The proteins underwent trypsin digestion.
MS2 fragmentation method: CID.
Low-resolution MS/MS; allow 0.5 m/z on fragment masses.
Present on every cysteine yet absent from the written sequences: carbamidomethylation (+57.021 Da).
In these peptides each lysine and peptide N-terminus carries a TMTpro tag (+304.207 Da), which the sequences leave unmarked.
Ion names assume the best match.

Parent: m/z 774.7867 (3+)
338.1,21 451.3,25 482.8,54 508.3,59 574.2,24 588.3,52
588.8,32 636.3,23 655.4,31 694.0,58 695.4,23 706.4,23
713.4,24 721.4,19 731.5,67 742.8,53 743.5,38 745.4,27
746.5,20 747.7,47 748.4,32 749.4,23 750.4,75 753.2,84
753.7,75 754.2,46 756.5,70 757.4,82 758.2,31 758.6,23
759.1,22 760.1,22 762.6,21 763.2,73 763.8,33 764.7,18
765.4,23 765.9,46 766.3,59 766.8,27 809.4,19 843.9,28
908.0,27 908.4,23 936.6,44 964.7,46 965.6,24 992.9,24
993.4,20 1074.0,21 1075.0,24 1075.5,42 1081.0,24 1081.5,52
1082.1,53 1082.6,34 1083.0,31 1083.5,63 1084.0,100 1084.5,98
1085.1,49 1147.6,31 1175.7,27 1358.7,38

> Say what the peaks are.
y1 +K (451.3), y2 +G (508.3), y3 +Q (636.3), y4 +N (750.4), y7 +PNW (1147.6), y7 2+ (574.2), y9 +PN (1358.7), b3 +NLK (964.7), b3 2+ (482.8), b5 +PN (1175.7), b5 2+ (588.3), b7 2+ +PN (694.0), b9 2+ +WN (843.9), b10 2+ +Q (908.0), y5 or b11 2+ (936.6), b3 13C (965.6)

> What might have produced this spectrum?
1) NLKPNPNWNQGK [very strong, 99%]

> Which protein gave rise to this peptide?
BCL-6 corepressor (BCOR, Q6W2J9), residues 784 to 795.

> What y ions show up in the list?
y1, y2, y3, y4, y7 and y9.

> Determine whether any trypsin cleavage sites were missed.
No, none.